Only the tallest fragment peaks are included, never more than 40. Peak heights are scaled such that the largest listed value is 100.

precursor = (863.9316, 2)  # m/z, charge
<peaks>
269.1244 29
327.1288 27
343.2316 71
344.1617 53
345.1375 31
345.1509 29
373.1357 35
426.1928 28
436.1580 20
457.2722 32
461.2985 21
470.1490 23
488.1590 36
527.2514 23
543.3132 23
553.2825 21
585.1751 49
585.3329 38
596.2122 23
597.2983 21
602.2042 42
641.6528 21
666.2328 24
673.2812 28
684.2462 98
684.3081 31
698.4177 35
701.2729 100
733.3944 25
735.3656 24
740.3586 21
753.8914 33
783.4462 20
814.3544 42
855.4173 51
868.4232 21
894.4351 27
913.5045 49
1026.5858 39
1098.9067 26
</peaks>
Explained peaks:
343.2316 y3 +PVK
457.2722 y4 +N
585.3329 y5 +Q
698.4177 y6 +I
913.5045 y8 +SQ
1026.5858 y9 +I
373.1357 b4
488.1590 b5 +D
602.2042 b6 +N
701.2729 b7 +V
814.3544 b8 +I
470.1490 b5-H2O
585.1751 b6-NH3
684.2462 b7-NH3
345.1375 a4
855.4173 parent-NH3^2+
Putative peptide: AGEDDNVISQIQNPVK 99%
Modifications: none; Backbone bonds with an ion: 9 of 15; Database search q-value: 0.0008; Protein's organism: Cicer arietinum; Precursor neutral mass: 1725.849 Da; Peptide ends: one end was not made by the enzyme; Residues the ladder does not order: A1-D4, S9-Q10, P14-K16

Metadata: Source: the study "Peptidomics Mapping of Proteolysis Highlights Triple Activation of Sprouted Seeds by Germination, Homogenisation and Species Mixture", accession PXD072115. The study examines how germination, homogenisation of sprouts and co-incubation of homogenates from different species enhance proteolysis of seed proteins. Peptides released from chickpea, lentil, mung bean and broccoli were profiled in soaked seeds, sprouted seeds, and homogenised sprouts incubated alone or mixed with other species. Analysis was carried out on timsTOF Pro.